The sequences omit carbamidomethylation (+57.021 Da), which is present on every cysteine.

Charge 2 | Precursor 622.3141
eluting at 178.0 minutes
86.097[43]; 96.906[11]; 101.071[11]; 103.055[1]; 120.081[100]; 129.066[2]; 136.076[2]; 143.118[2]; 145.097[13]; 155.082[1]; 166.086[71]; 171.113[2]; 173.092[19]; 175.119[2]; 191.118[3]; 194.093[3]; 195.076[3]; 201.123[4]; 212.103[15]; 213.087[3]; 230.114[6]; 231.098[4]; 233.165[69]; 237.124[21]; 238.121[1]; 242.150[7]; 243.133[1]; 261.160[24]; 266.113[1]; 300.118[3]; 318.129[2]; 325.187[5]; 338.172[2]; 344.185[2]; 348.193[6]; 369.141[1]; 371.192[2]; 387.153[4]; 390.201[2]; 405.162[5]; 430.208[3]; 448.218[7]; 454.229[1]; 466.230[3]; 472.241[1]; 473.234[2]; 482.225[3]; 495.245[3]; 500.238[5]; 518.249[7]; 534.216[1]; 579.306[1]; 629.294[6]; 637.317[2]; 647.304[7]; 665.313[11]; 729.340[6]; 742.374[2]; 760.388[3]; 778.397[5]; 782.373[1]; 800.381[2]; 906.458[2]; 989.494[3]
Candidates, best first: {"FLSSTEIQTAF": "high, 99%"}
Formula: C57H86N12O19
Theoretical neutral mass: 1242.6132 Da
Share of listed intensity explained: 84%
Backbone bonds with an ion: 7 of 10
Order not shown by the fragments: F1-L2, S4-E6
Assignments:
86.097[43] imm L/I; 96.906[11] n/a; 101.071[11] imm Q; 103.055[1] n/a; 120.081[100] imm F; 129.066[2] n/a; 136.076[2] n/a; 143.118[2] n/a; 145.097[13] int. TA-CO; 155.082[1] int. TA-H2O; 166.086[71] y(1); 171.113[2] n/a; 173.092[19] int. TA; 175.119[2] n/a; 191.118[3] n/a; 194.093[3] n/a; 195.076[3] n/a; 201.123[4] int. LS; 212.103[15] int. QT-H2O; 213.087[3] int. TE-H2O; 230.114[6] int. QT; 231.098[4] int. TE; 233.165[69] a(2); 237.124[21] y(2); 238.121[1] n/a; 242.150[7] int. IQ; 243.133[1] int. EI; 261.160[24] b(2); 266.113[1] n/a; 300.118[3] int. STE-H2O; 318.129[2] int. STE; 325.187[5] n/a; 338.172[2] y(3); 344.185[2] int. TEI; 348.193[6] b(3); 369.141[1] n/a; 371.192[2] int. EIQ; 387.153[4] n/a; 390.201[2] n/a; 405.162[5] int. SSTE; 430.208[3] n/a; 448.218[7] y(4)-H2O; 454.229[1] n/a; 466.230[3] y(4); 472.241[1] int. TEIQ; 473.234[2] n/a; 482.225[3] n/a; 495.245[3] n/a; 500.238[5] n/a; 518.249[7] n/a; 534.216[1] n/a; 579.306[1] n/a; 629.294[6] n/a; 637.317[2] a(6); 647.304[7] b(6)-H2O; 665.313[11] b(6); 729.340[6] n/a; 742.374[2] n/a; 760.388[3] b(7)-H2O; 778.397[5] b(7); 782.373[1] n/a; 800.381[2] n/a; 906.458[2] b(8); 989.494[3] b(9)-H2O

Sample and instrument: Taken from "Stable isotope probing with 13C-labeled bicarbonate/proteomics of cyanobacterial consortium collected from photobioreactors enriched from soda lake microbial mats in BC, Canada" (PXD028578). The sample derives from Phormidium sp. OSCR. Recorded for this sample: material: cell pellet; treatment: 13C-bicarbonate (2% 13C); setting: stirred photobioreactor, 16:8 h light:dark. Cleavage enzyme: trypsin. The instrument was Q Exactive, and the fragmentation method was HCD.